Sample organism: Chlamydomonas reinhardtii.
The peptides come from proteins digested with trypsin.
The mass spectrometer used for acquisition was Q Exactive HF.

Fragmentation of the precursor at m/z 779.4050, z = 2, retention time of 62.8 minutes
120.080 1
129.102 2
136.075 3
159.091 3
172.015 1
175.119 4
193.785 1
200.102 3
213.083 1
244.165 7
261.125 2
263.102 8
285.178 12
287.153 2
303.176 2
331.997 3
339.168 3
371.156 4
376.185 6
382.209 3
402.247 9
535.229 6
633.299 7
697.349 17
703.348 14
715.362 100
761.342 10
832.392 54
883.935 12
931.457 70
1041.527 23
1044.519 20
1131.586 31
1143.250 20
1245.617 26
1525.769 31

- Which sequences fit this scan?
  AAGLNSLVEWDVQR [99%]

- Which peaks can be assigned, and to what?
  immonium W 159.09
y1 175.12
b3 200.10
y2 303.18
y3 402.25
y5 703.35
y6 832.39
y7 931.46
b10 1041.53
y9 1131.59
y10 1245.62

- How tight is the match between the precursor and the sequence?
  Referenced to the computed m/z of 779.4046, the error is +0.5 ppm.